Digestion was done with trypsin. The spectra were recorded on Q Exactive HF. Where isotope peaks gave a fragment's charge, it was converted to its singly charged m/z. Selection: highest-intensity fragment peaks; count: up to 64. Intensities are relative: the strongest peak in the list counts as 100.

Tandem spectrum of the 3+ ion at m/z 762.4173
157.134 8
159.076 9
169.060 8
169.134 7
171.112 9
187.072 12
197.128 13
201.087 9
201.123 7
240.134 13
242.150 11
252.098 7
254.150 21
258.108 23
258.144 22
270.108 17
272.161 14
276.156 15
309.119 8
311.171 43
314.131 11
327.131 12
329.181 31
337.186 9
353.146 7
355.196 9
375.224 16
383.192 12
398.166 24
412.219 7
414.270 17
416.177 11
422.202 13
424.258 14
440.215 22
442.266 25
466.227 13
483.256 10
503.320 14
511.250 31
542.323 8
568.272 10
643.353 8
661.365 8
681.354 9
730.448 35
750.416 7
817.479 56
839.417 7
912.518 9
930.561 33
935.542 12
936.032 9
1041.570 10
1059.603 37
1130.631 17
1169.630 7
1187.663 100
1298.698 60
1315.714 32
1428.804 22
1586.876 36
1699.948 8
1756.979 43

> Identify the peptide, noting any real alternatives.
GAEGTLGLSAIQGAELSGGLKVEK
P(correct): 99%
Lower-ranked matches: none in contention

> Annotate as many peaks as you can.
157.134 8 ?
159.076 9 int GT
169.060 8 int EG-H2O
169.134 7 ?
171.112 9 int LG
187.072 12 int EG
197.128 13 ?
201.087 9 int AE
201.123 7 int LS
240.134 13 ?
242.150 11 int IQ
252.098 7 ?
254.150 21 int GTL-H2O
258.108 23 b3
258.144 22 y2-H2O
270.108 17 ?
272.161 14 int GTL
276.156 15 y2
309.119 8 ?
311.171 43 ?
314.131 11 ?
327.131 12 ?
329.181 31 int GTLG
337.186 9 ?
353.146 7 ?
355.196 9 ?
375.224 16 y3
383.192 12 ?
398.166 24 b5-H2O
412.219 7 ?
414.270 17 ?
416.177 11 b5
422.202 13 ?
424.258 14 ?
440.215 22 ?
442.266 25 ?
466.227 13 ?
483.256 10 ?
503.320 14 y4
511.250 31 b6-H2O
542.323 8 ?
568.272 10 b7-H2O
643.353 8 ?
661.365 8 ?
681.354 9 b8-H2O
730.448 35 y7
750.416 7 y15²⁺
817.479 56 y8
839.417 7 b10-H2O
912.518 9 ?
930.561 33 y9
935.542 12 y19²⁺
936.032 9 ?
1041.570 10 ?
1059.603 37 y10
1130.631 17 y11
1169.630 7 ?
1187.663 100 y12
1298.698 60 y13-NH3
1315.714 32 y13
1428.804 22 y14
1586.876 36 y16
1699.948 8 y17
1756.979 43 y18

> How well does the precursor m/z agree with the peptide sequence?
The calculated m/z equals 762.4164; accordingly, the error equals +1.2 ppm.